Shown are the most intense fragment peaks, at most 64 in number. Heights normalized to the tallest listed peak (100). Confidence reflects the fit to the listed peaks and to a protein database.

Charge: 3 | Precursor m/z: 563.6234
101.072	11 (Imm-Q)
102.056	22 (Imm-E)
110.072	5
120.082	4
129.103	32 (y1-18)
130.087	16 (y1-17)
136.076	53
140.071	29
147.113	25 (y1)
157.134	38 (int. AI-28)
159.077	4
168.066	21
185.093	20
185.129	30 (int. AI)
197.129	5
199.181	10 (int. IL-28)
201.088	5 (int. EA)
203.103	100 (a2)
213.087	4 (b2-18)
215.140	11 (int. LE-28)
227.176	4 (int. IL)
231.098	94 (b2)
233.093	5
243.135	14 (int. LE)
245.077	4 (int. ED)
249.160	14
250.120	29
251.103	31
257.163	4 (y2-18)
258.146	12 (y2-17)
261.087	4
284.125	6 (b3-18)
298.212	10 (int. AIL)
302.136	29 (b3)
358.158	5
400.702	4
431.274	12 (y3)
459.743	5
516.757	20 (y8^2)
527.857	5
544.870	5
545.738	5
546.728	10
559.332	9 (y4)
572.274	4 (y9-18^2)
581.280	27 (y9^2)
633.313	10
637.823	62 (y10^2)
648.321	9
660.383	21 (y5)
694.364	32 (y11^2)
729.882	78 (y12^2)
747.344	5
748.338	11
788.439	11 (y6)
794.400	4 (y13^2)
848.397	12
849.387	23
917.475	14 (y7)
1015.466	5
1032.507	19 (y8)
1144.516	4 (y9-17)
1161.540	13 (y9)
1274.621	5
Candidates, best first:
1. TEAILEDEQTQRQK, 99%
Molecular formula: C69H117N21O28
Calculated mass: 1687.8377 Da
Precursor mass error: +6.3 ppm
Matched intensity: 70%
Backbone bonds with an ion: 12 of 13
Organism: Homo sapiens
Residues the ladder does not order: R12-Q13

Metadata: Sample: Homo sapiens. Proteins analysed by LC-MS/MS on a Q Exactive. Recorded for this sample: method: Q Exactive, LC-MS/MS. Fragmentation type: HCD.